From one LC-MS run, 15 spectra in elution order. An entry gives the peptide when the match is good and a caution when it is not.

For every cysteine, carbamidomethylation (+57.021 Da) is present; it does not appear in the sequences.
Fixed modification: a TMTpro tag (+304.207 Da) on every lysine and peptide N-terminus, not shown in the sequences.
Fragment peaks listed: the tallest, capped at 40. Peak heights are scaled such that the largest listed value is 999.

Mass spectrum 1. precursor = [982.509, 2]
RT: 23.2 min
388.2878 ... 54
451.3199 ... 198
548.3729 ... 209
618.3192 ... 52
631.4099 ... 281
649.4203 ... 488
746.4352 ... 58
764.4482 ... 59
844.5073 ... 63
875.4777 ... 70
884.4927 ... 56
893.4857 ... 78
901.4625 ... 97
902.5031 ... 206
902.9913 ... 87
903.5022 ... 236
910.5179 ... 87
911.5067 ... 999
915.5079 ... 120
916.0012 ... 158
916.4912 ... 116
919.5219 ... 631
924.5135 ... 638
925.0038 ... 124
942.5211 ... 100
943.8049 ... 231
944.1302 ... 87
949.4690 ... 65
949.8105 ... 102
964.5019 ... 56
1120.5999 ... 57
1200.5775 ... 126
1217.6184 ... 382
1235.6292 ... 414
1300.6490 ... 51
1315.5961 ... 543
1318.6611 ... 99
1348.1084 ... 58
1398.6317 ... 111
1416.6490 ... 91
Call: GRRTS(ph)EEDTPK, 75%; alternatively GRRT(ph)SEEDTPK, 25%
Annotated peaks (top candidate): 451.3199 y1 +K, 548.3729 y2 +P, 649.4203 y3 +T, 764.4482 y4 +D, 893.4857 y5 +E, 1200.5775 b7, 1315.5961 b8 +D, 1416.6490 b9 +T, 631.4099 y3-H2O, 746.4352 y4-H2O, 875.4777 y5-H2O, 844.5073 b5-H3PO4, 1217.6184 b8-H3PO4, 1318.6611 b9-H3PO4, 1398.6317 b9-H2O

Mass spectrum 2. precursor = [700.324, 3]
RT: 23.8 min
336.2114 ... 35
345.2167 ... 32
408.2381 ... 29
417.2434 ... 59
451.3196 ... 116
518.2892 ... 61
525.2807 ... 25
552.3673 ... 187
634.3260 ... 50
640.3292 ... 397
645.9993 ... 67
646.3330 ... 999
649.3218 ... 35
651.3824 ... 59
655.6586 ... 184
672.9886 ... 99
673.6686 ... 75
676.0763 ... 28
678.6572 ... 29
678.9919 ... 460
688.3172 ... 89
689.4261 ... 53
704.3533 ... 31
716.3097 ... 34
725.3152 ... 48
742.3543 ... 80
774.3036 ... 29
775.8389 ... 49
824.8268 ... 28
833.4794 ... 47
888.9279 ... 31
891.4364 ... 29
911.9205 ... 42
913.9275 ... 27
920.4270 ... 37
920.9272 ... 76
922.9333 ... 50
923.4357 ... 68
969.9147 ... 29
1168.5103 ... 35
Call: SGS(ph)GEM(ox)TSEGSHTK, 60%; alternatively S(ph)GSGEM(ox)TSEGSHTK, 35%
Annotated peaks (top candidate): 451.3196 y1 +K, 552.3673 y2 +T, 689.4261 y3 +H, 345.2167 y3(2+), 833.4794 y5 +GS, 417.2434 y5(2+), 525.2807 y7(2+) +SE, 649.3218 y9(2+) +M(ox)T, 742.3543 y11(2+) +GE, 774.3036 b12(2+), 824.8268 b13(2+) +T, 336.2114 y3-H2O(2+), 408.2381 y5-H2O(2+), 518.2892 b3-H3PO4, 704.3533 b5-H3PO4, 1168.5103 b9-H3PO4, 725.3152 b12-H3PO4(2+), 775.8389 b13-H3PO4(2+), 678.9919 p-CH4SO(3+)

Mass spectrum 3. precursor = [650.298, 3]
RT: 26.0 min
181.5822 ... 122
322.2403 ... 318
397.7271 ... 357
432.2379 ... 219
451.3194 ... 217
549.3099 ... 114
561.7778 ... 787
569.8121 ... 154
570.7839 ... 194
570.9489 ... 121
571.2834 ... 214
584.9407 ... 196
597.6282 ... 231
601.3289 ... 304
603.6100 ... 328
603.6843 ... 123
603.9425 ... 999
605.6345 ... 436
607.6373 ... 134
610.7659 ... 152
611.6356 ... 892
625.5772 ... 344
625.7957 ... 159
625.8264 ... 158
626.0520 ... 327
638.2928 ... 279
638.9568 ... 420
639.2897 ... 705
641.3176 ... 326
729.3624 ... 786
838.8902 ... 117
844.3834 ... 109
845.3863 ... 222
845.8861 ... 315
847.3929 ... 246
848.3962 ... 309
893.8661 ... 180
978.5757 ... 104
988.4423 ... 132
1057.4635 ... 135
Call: FARDS(ph)GSDGHSVSSR, 90%
Elemental formula: C70[13C]7H123N24[15N]2O31P
Backbone bonds with an ion: 4 of 14
Annotated peaks: 729.3624 y7, 844.3834 y8 +D, 988.4423 y10 +GS, 397.7271 b4(2+), 610.7659 b8(2+), 1057.4635 y11-H3PO4, 432.2379 b5-H3PO4(2+), 561.7778 b8-H3PO4(2+)

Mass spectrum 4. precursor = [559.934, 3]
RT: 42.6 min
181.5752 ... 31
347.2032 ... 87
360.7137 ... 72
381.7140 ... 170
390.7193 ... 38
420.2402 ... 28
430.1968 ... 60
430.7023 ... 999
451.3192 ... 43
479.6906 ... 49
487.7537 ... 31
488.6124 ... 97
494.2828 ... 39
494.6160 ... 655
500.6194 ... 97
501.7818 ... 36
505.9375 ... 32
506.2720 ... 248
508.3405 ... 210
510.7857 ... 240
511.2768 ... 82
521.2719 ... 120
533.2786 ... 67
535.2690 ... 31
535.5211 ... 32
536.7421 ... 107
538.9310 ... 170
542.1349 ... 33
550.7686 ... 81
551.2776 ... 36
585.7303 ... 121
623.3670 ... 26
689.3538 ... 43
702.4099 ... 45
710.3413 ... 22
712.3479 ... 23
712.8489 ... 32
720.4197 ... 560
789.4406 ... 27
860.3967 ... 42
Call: RS(ph)YS(ph)PDGK, 95%
Elemental formula: C54[13C]14H112N14[15N]4O26P2
Backbone bonds with an ion: 4 of 7
Annotated peaks: 451.3192 y1 +K, 508.3405 y2 +G, 623.3670 y3 +D, 720.4197 y4 +P, 360.7137 y4(2+), 479.6906 b4(2+), 585.7303 b6(2+) +PD, 702.4099 y4-H2O, 789.4406 y5-H3PO4, 347.2032 b3-H3PO4(2+), 860.3967 b4-H3PO4, 430.7023 b4-H3PO4(2+), 536.7421 b6-H3PO4(2+)

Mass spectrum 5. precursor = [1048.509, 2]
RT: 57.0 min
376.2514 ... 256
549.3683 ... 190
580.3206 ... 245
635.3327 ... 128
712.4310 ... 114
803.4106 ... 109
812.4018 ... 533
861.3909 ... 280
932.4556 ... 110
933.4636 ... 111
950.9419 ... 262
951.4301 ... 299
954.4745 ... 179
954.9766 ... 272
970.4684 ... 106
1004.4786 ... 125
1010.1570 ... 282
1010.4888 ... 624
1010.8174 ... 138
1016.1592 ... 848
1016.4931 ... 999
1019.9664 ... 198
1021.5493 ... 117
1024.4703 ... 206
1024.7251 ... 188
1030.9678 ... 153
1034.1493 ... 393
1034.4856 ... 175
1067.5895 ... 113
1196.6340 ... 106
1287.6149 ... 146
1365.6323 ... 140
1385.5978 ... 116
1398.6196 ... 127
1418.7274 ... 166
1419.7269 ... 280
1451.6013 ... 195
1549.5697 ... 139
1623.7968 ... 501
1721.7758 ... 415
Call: APPAAPAADEPGS(ph)PGGPPR, 90%
Elemental formula: C82[13C]7H140N23[15N]2O31P
Backbone bonds with an ion: 3 of 18
Annotated peaks: 580.3206 y6, 376.2514 b1 +A, 712.4310 b5, 803.4106 y9-H3PO4, 932.4556 y10-H3PO4, 1418.7274 b13-H3PO4, 933.4636 y10-H3PO4 M+1, 1419.7269 b13-H3PO4 M+1

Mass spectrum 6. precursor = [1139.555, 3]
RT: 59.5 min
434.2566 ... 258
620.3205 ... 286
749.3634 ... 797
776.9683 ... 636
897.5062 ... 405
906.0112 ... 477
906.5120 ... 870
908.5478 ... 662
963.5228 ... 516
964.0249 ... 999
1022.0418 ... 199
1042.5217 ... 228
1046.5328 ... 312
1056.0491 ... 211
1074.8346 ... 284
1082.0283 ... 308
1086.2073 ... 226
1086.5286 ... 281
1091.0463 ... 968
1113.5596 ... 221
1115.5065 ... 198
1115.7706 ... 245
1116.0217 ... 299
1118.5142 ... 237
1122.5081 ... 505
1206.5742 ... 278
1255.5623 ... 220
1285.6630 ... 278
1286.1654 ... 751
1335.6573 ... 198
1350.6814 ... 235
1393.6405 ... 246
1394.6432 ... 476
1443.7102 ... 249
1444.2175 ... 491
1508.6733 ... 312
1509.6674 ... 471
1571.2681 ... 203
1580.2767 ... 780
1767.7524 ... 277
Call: EGEEPTVYS(ph)DDEEPKDETARK, 75%; alternatively EGEEPT(ph)VYSDDEEPKDETARK, 10%
Annotated peaks (top candidate): 908.5478 y5, 776.9683 y8(2+) +PKD, 906.0112 y10(2+) +EE, 963.5228 y11(2+) +D, 434.2566 b1 +E, 620.3205 b3 +GE, 749.3634 b4 +E, 1046.5328 b7 +PTV, 1285.6630 y17-H3PO4(2+), 1393.6405 b10-H3PO4, 1508.6733 b11-H3PO4, 906.5120 y10(2+) M+1, 964.0249 y11(2+) M+1, 1286.1654 y17-H3PO4(2+) M+1, 1509.6674 b11-H3PO4 M+1

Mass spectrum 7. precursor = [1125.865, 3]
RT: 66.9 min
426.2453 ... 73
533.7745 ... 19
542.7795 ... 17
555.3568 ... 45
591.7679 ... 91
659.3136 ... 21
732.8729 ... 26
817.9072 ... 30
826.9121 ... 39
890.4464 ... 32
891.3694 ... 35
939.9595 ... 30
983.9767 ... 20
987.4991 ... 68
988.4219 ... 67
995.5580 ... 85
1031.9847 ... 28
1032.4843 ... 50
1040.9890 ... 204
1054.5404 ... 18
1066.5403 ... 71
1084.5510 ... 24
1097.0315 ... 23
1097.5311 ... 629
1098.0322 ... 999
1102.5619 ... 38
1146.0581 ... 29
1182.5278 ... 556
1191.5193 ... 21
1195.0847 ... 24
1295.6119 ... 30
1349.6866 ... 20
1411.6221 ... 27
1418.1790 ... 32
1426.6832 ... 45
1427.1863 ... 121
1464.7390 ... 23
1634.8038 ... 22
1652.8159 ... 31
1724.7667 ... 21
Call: IHPQSQPQEDTSPESDIPPPPNSS(ph)PPGR, 75%; alternatively IHPQSQPQEDTSPESDIPPPPNS(ph)SPPGR, 15%
Annotated peaks (top candidate): 426.2453 y4, 891.3694 y8, 988.4219 y9 +P, 1182.5278 y11 +PP, 591.7679 y11(2+), 1295.6119 y12 +I, 555.3568 b2 +IH, 995.5580 b6, 1464.7390 b10, 732.8729 b10(2+), 1652.8159 b12 +TS, 826.9121 b12(2+), 939.9595 b14(2+) +PE, 1040.9890 b16(2+) +SD, 1097.5311 b17(2+) +I, 1146.0581 b18(2+) +P, 890.4464 y9-H3PO4, 987.4991 y10-H3PO4, 1084.5510 y11-H3PO4, 542.7795 y11-H3PO4(2+), 1634.8038 b12-H2O, 817.9072 b12-H2O(2+), 1031.9847 b16-H2O(2+), 1032.4843 b16-NH3(2+), 1426.6832 b24-H3PO4(2+), 1098.0322 b17(2+) M+1, 1427.1863 b24-H3PO4(2+) M+1

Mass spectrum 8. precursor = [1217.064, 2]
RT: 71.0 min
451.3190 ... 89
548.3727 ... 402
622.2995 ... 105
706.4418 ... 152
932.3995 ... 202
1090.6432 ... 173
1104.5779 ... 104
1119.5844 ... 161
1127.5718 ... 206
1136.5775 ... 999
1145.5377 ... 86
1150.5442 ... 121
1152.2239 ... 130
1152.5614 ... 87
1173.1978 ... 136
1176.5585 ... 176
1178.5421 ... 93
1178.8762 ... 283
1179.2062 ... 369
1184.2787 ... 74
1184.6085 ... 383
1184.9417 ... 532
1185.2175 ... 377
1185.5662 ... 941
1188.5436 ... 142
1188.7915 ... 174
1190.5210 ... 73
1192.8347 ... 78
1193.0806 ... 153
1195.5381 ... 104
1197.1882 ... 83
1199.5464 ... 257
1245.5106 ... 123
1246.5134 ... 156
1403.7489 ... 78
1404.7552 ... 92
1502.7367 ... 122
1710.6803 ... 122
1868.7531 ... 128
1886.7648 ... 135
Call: SDDYM(ox)PM(ox)S(ph)PTSVSAPK, 90%
Elemental formula: C88[13C]14H164N19[15N]4O38PS2
Backbone bonds with an ion: 6 of 15
Annotated peaks: 451.3190 y1 +K, 548.3727 y2 +P, 706.4418 y4 +SA, 1090.6432 y8, 622.2995 b3 +SDD, 932.3995 b5 +YM(ox), 1403.7489 y11-H3PO4, 1245.5106 b8-H3PO4, 1246.5134 b8-H3PO4 M+1, 1404.7552 y11-H3PO4 M+1

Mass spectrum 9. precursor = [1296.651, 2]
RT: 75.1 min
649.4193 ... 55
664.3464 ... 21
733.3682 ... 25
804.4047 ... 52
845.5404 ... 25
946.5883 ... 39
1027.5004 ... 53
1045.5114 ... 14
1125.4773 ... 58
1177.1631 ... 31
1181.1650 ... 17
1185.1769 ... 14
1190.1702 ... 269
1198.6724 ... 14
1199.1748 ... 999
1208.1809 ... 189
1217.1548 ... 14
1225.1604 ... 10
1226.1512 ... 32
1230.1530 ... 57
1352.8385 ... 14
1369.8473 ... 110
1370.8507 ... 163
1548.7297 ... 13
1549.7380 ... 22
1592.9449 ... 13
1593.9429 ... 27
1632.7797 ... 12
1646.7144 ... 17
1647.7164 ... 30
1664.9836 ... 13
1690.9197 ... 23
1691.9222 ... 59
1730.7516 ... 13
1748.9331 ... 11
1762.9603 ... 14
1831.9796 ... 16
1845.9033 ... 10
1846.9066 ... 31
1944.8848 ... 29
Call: ETES(ph)APGS(ph)PRAVTPVPTK, 90%
Elemental formula: C94[13C]14H182N24[15N]4O40P2
Backbone bonds with an ion: 6 of 17
Annotated peaks: 649.4193 y3 +PTK, 845.5404 y5 +PV, 946.5883 y6 +T, 1369.8473 y10, 1690.9197 y13 +PGS(ph), 664.3464 b3 +ETE, 1646.7144 b12, 1592.9449 y13-H3PO4, 733.3682 b4-H3PO4, 804.4047 b5-H3PO4, 1125.4773 b8-H3PO4, 1548.7297 b12-H3PO4, 1845.9033 b15-H3PO4, 1370.8507 y10 M+1, 1549.7380 b12-H3PO4 M+1, 1647.7164 b12 M+1

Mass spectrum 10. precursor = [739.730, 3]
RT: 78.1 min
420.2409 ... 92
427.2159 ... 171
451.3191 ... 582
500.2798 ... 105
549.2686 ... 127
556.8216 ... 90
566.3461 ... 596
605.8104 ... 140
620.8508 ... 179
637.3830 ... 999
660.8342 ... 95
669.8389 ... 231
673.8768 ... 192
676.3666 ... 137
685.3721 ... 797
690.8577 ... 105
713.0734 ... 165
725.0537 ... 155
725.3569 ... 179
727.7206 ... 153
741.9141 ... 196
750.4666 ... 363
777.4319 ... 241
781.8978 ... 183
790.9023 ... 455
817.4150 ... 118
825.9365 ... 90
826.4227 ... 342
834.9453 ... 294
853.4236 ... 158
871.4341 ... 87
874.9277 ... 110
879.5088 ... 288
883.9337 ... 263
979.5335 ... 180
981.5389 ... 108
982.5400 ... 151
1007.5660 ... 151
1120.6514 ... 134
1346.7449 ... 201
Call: ARS(ph)ATPEIQEIADK, 80%; alternatively ARSAT(ph)PEIQEIADK, 15%
Annotated peaks (top candidate): 451.3191 y1 +K, 566.3461 y2 +D, 637.3830 y3 +A, 750.4666 y4 +I, 879.5088 y5 +E, 1007.5660 y6 +Q, 1120.6514 y7 +I, 1346.7449 y9 +PE, 673.8768 y9(2+), 871.4341 b5, 549.2686 b7(2+) +PE, 605.8104 b8(2+) +I, 669.8389 b9(2+) +Q, 790.9023 b11(2+) +EI, 826.4227 b12(2+) +A, 883.9337 b13(2+) +D, 853.4236 b5-H2O, 427.2159 b5-H2O(2+), 500.2798 b7-H3PO4(2+), 556.8216 b8-H3PO4(2+), 620.8508 b9-H3PO4(2+), 660.8342 b9-H2O(2+), 685.3721 b10-H3PO4(2+), 725.3569 b10-H2O(2+), 741.9141 b11-H3PO4(2+), 781.8978 b11-H2O(2+), 777.4319 b12-H3PO4(2+), 817.4150 b12-H2O(2+), 834.9453 b13-H3PO4(2+), 874.9277 b13-H2O(2+)

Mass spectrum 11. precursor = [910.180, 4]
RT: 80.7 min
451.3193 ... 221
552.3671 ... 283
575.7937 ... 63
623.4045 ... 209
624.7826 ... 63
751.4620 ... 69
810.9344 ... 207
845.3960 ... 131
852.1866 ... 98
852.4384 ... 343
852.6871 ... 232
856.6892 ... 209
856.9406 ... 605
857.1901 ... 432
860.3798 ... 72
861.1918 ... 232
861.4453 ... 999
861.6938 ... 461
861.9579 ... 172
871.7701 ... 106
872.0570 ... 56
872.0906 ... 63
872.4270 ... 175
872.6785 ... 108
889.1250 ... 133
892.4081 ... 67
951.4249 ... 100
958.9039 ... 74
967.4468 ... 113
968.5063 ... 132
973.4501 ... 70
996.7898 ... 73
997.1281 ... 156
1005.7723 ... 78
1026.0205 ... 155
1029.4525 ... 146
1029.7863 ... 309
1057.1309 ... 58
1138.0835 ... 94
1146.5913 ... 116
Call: SRTS(ph)S(ph)FTDQLDDVTPNRENASTQATK, 20%; alternatively S(ph)RTSS(ph)FTDQLDDVTPNRENASTQATK, 15%; alternatively S(ph)RTS(ph)SFTDQLDDVTPNRENASTQATK, 10%; alternatively SRTS(ph)SFT(ph)DQLDDVTPNRENASTQATK, 10%
Annotated peaks (top candidate): 451.3193 y1 +K, 552.3671 y2 +T, 623.4045 y3 +A, 751.4620 y4 +Q, 810.9344 y12(2+), 968.5063 y15(2+) +DVT, 1026.0205 y16(2+) +D, 1146.5913 y18(2+) +QL, 958.9039 b13(2+), 1005.7723 b23(3+), 1029.4525 b24(3+) +A, 1138.0835 y18-NH3(2+), 624.7826 b8-H3PO4(2+), 860.3798 b12-H3PO4(2+), 1029.7863 b24(3+) M+1

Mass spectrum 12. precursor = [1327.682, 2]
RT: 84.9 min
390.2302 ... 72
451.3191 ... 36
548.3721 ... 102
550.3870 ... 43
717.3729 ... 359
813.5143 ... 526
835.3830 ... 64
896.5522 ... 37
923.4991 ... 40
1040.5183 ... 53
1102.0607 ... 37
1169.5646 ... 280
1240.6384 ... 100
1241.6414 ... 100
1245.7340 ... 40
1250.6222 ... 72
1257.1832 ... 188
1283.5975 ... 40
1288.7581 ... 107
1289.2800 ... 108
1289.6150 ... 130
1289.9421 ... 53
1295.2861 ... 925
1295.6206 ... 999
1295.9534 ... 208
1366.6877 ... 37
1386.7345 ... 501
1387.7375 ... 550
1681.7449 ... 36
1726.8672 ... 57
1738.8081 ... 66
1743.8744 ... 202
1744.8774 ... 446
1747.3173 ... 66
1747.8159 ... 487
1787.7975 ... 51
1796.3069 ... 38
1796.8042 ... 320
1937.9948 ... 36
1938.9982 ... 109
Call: EGPEPPEEVPPPTT(ph)PPAPK, 95%; alternatively EGPEPPEEVPPPT(ph)TPPAPK, 5%
Elemental formula: C105[13C]14H187N22[15N]4O39P
Backbone bonds with an ion: 8 of 18
Annotated peaks (top candidate): 451.3191 y1 +K, 548.3721 y2 +P, 813.5143 y5 +PPA, 1386.7345 y10, 1743.8744 y13 +EEV, 1937.9948 y15 +PP, 717.3729 b4, 1040.5183 b7 +PPE, 1169.5646 b8 +E, 896.5522 y6-H3PO4, 1288.7581 y10-H3PO4, 1726.8672 y13-NH3, 1102.0607 y18-H2O(2+), 1250.6222 b9-H2O, 1387.7375 y10 M+1

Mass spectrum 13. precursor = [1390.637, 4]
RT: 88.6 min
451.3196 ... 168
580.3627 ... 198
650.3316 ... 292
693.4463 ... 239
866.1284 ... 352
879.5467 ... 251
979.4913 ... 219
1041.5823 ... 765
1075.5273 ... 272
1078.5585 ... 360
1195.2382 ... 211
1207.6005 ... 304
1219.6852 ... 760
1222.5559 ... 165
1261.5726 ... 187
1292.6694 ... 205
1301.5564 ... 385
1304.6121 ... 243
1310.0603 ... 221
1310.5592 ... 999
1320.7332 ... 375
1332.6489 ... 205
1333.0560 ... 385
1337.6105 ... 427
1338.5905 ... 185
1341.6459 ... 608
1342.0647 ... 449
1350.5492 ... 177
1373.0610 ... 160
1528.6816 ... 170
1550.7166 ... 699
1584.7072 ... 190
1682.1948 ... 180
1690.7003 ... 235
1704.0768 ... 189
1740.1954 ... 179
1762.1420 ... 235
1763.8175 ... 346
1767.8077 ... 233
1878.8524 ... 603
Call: TEDESLVENNDNVDETEGS(ph)EEEDRENDKAEETPNESVLEK, 60%; alternatively TEDESLVENNDNVDET(ph)EGSEEEDRENDKAEETPNESVLEK, 30%
Annotated peaks (top candidate): 451.3196 y1 +K, 580.3627 y2 +E, 693.4463 y3 +L, 879.5467 y5 +SV, 1219.6852 y8 +PNE, 1320.7332 y9 +T, 1041.5823 y13(2+), 866.1284 y17(3+), 650.3316 b3 +TED, 979.4913 b6 +ESL, 1078.5585 b7 +V, 1207.6005 b8 +E, 1550.7166 b11 +NND, 1763.8175 b13 +NV, 1878.8524 b14 +D, 1767.8077 y25-H2O(2+), 1304.6121 b9-NH3, 1690.7003 b27-H3PO4(2+)

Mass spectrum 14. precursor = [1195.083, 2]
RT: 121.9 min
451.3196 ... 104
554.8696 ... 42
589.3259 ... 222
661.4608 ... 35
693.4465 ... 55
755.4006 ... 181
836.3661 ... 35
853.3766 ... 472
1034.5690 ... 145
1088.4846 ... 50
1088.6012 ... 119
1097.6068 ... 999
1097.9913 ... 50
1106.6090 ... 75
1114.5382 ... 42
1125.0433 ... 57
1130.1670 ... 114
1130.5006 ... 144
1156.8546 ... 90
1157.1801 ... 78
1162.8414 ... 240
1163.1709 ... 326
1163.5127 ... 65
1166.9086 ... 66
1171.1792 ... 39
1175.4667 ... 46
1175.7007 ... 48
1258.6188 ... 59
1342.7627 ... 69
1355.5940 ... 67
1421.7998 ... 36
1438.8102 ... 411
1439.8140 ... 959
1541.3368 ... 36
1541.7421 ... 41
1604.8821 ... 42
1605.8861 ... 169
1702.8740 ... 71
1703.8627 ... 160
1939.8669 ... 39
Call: SQS(ph)PS(ph)PPPLPEDLEK, 70%; alternatively S(ph)QSPS(ph)PPPLPEDLEK, 15%
Annotated peaks (top candidate): 451.3196 y1 +K, 693.4465 y3 +LE, 1034.5690 y6 +PED, 1438.8102 y10, 1702.8740 y12 +PS(ph), 1355.5940 b9, 1604.8821 y12-H3PO4, 589.3259 b3-H3PO4, 853.3766 b5-H3PO4

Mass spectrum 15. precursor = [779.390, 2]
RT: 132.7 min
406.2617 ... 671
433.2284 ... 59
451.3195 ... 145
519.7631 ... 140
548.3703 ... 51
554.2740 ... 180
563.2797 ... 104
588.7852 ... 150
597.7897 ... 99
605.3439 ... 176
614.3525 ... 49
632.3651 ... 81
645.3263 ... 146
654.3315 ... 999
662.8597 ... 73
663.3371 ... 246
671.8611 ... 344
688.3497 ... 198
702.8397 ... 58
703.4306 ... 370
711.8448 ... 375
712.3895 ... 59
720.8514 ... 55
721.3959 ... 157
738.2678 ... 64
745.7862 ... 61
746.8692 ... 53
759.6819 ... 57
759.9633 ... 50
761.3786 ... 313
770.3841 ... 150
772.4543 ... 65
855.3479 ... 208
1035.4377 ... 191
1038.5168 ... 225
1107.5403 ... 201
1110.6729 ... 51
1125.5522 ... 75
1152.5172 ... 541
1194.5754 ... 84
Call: TPSLS(ph)PASSLDV, 90%
Elemental formula: C58[13C]7H110N13[15N]2O26P
Backbone bonds with an ion: 5 of 11
Annotated peaks: 433.2284 y4, 688.3497 y7 +PAS, 855.3479 y8 +S(ph), 1152.5172 y11 +PSL, 406.2617 b1 +T, 703.4306 b4 +PSL, 1038.5168 b7 +S(ph)PA, 1125.5522 b8 +S, 772.4543 b5-H3PO4, 1107.5403 b8-H2O, 1194.5754 b9-H2O, 770.3841 p-H2O(2+)

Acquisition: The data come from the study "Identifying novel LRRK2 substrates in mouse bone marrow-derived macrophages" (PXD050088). Organism(s): Mus musculus. The digesting enzyme was trypsin. Which instrument and fragmentation? Orbitrap Eclipse and CID.